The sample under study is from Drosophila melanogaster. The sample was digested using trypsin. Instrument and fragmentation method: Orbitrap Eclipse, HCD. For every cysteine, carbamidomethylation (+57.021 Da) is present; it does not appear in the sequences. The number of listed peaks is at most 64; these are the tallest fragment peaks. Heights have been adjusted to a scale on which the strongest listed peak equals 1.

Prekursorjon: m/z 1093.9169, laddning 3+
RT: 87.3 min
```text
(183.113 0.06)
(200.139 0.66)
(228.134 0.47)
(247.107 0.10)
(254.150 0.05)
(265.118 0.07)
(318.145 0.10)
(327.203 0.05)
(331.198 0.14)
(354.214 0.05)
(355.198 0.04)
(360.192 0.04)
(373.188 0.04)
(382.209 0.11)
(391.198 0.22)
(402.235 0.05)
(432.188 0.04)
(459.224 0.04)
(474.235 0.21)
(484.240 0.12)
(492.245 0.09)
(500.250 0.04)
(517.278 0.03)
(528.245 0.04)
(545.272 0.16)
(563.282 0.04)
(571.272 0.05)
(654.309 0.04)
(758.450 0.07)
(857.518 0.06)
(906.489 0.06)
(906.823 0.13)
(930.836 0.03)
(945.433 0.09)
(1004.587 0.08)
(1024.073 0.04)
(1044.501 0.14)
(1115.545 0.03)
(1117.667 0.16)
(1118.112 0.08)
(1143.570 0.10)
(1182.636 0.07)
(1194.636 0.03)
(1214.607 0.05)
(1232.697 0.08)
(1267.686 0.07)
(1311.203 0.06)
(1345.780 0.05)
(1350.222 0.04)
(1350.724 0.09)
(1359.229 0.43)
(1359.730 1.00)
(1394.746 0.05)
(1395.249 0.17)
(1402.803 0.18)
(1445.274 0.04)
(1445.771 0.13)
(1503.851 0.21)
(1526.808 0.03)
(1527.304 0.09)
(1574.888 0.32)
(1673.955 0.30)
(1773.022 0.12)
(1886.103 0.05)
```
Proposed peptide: NIYTAPSGLESTCLVVATGLDLFVTRVAPSK
Certainty: almost certain, 99%
Modified residues: only the fixed ones
Molecular formula: C146H239N37O46S
Theoretical neutral mass: 3278.7221 Da
Precursor mass error: +2.1 ppm
Bond coverage: 18 of 30
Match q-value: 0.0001
Neutral mass: 3278.729 Da
Residues whose order the peaks leave open: N1-I2, P6-C13, T25-V27, P29-K31
Ion assignments:
ion	m/z
a2	200.139
b2	228.134
YT-H2O internal	247.107
YT internal	265.118
y3	331.198
PSGL internal	355.198
b3-H2O	373.188
b3	391.198
y4	402.235
b4-H2O	474.235
PSGLE internal	484.240
b4	492.245
b5-H2O	545.272
b5	563.282
PSGLES internal	571.272
y7	758.450
y8	857.518
y9	1004.587
b11-H2O	1115.545
y10	1117.667
y11	1232.697
y12	1345.780
y26-H2O++	1350.222
y26-NH3++	1350.724
y26++	1359.229
y26++ isotope	1359.730
y27++	1394.746
y13	1402.803
y28++	1445.274
y28++ isotope	1445.771
y14	1503.851
y29++	1526.808
y29++ isotope	1527.304
y15	1574.888
y16	1673.955
y17	1773.022
y18	1886.103